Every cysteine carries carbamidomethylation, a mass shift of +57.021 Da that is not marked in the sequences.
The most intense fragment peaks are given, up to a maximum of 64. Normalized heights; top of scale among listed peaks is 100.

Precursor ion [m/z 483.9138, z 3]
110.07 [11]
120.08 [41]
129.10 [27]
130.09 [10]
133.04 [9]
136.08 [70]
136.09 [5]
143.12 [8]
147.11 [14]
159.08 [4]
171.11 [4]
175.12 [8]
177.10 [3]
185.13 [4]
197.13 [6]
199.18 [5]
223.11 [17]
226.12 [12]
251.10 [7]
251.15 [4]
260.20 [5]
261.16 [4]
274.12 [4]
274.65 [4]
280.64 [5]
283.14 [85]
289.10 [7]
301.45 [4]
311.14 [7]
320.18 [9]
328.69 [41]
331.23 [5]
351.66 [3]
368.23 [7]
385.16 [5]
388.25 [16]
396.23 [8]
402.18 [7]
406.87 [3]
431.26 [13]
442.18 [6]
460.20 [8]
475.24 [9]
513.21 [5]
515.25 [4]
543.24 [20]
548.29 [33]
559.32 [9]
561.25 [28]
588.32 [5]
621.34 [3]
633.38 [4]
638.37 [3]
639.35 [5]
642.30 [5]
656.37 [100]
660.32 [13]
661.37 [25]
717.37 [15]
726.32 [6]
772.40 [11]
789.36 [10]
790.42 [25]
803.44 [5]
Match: KESDTVELCGALK
Conf.: very high, 99%
Theoretical neutral mass: 1448.7181 Da
Mass error: +1.0 ppm
Bond coverage: 9 of 12
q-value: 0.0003
Source protein: Glycerol-3-phosphate dehydrogenase [NAD(+)] (gpd1c, Q7T3H5)
Organism: Danio rerio
Peptide ends: one end was not made by the enzyme
Assignments: y1-H2O 129.10, y1-NH3 130.09, immonium C(cam) 133.04, y1 147.11, y2 260.20, y5++ 274.65, CGA internal 289.10, y3 331.23, y4 388.25, LCGA internal 402.18, b4 460.20, b5-H2O 543.24, y5 548.29, b5 561.25, b6-H2O 642.30, b6 660.32, y6 661.37, y7-H2O 772.40, b7 789.36, y7 790.42

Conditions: Derived from Danio rerio. Experimental condition: material: gastrointestinal tract. The peptides come from proteins digested with trypsin. The spectra come from Q Exactive HF, and fragmentation was by HCD.